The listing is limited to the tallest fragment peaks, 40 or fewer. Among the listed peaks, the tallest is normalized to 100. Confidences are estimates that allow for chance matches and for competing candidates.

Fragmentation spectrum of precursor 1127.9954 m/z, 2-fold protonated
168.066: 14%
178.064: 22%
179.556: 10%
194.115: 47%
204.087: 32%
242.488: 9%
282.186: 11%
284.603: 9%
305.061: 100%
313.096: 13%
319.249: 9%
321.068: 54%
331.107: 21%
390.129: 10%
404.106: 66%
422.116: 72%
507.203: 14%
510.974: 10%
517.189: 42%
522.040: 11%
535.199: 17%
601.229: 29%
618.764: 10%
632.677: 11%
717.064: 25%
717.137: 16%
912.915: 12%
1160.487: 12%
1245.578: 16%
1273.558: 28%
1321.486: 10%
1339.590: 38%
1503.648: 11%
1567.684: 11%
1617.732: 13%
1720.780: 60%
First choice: C(cam)C(cam)TLPEDQRLPC(cam)VEDYLS
Confidence in the match: fairly confident
Also possible: none
Chemical formula: C93H147N25O34S3
Calculated monoisotopic mass: 2253.9704 Da
Explained intensity: 46%
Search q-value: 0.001
Organism: Mus musculus
Neutral mass: 2253.976 Da
Specificity: one end was not made by the enzyme
Order not fixed by the main ion series: P5-R9, P11-S18
Annotation:
* 321.07 = b2
* 404.11 = b3-H2O
* 422.12 = b3
* 507.20 = a4
* 517.19 = b4-H2O
* 535.20 = b4
* 601.23 = PC(cam)VED internal
* 1160.49 = b9
* 1245.58 = a10
* 1273.56 = b10
* 1720.78 = y14

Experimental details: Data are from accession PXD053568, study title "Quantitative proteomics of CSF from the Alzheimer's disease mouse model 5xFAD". The sample analysed here came from Mus musculus. For digestion, trypsin was used. Instrument: Q Exactive HF, HCD.